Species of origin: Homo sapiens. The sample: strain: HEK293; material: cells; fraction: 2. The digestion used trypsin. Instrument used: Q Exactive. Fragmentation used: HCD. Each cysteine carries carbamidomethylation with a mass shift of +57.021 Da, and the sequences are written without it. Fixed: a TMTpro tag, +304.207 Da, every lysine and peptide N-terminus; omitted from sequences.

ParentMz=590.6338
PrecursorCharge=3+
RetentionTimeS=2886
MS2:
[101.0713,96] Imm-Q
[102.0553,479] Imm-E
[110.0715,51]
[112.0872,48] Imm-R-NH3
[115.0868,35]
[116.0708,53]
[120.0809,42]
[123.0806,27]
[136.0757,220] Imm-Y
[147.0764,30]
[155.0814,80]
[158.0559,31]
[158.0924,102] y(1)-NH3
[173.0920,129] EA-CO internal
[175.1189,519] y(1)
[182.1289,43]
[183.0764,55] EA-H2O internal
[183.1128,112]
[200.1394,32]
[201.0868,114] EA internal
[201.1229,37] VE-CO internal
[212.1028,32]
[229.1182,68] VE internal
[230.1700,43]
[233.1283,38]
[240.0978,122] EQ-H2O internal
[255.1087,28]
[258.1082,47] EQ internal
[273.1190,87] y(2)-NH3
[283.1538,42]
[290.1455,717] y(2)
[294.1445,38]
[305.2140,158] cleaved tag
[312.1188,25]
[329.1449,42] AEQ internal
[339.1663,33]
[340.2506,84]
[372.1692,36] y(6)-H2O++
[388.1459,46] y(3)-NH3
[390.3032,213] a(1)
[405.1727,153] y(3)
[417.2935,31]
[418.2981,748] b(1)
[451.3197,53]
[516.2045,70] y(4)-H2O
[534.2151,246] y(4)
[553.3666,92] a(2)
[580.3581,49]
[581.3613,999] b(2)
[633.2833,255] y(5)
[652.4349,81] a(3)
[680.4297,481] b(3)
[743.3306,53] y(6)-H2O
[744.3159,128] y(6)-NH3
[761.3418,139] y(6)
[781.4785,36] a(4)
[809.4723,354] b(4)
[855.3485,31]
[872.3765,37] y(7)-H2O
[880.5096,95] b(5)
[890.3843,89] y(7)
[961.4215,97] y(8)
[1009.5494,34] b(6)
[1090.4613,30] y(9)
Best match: IYVEAEQVEDDR (prob. 0.99)
Mods: only the fixed ones
Chemical formula: C70[13C]7H121N17[15N]2O28
Calculated mass: 1768.8804 Da
Backbone bonds with an ion: 11 of 11
Protein match: Puromycin-sensitive aminopeptidase (NPEPPS, P55786)
Residues: 506-517
Termini: one end was not made by the enzyme
Residues whose order the peaks leave open: none